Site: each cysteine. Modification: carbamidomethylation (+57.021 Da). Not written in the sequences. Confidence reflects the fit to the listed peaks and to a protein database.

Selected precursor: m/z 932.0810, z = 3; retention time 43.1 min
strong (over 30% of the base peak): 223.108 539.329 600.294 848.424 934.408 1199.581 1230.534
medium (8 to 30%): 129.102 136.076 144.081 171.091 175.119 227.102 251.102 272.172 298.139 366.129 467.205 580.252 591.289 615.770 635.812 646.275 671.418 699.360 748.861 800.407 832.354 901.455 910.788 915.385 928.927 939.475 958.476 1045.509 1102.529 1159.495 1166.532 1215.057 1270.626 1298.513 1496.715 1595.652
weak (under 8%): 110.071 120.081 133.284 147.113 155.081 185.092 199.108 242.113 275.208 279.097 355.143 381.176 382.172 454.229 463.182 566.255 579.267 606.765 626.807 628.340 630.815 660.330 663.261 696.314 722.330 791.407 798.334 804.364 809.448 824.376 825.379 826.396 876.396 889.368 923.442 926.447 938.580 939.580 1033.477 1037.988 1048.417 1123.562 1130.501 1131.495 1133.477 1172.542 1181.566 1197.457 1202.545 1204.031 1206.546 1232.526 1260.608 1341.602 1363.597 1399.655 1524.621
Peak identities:
m/z 175.119: y1
m/z 272.172: y2
m/z 539.329: y5
m/z 699.360: y6
m/z 800.407: y7
m/z 901.455: y8
m/z 958.476: y9
m/z 1045.509: y10
m/z 1102.529: y11
m/z 1199.581: y12
m/z 600.294: y12(2+)
m/z 1270.626: y13
m/z 635.812: y13(2+)
m/z 1399.655: y14
m/z 1496.715: y15
m/z 748.861: y15(2+)
m/z 1037.988: y20(2+)
m/z 1166.532: y22(2+)
m/z 1215.057: y23(2+)
m/z 251.102: b2
m/z 366.129: b3
m/z 463.182: b4
m/z 1298.513: b11
m/z 1524.621: b13
m/z 1595.652: b14
m/z 798.334: b14(2+)
m/z 1181.566: y12-H2O
m/z 591.289: y12-H2O(2+)
m/z 626.807: y13-H2O(2+)
m/z 1206.546: y23-NH3(2+)
m/z 223.108: a2
m/z 155.081: internal PG
m/z 199.108: internal TP
m/z 227.102: internal PE
m/z 242.113: internal PGS
m/z 279.097: internal YD
m/z 298.139: internal PEA
m/z 355.143: internal PPC
m/z 579.267: internal PGHWT
m/z 646.275: internal PPCPGH
m/z 110.071: immonium H
m/z 136.076: immonium Y
Proposed sequence: SYDPPCPGHWTPEAPGSGTTCPGLPR [almost certain, 99%]
Modified residues: only the fixed ones
Molecular formula: C121H176N34O39S2
Precursor mass error: -2.3 ppm
Backbone bonds with an ion: 17 of 25
Species: Homo sapiens
Order not fixed by the main ion series: S1-Y2, P5-C6, P7-T11, P22-L24

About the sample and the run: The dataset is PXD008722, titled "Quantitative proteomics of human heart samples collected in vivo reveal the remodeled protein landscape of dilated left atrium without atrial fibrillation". Source species: Homo sapiens. Conditions of this sample: material: right atrium biopsy; clinical group: mitral valve regurgitation; fraction: 1. Peptides were produced with trypsin as the protease. MS instrument: Q Exactive | fragmentation: HCD.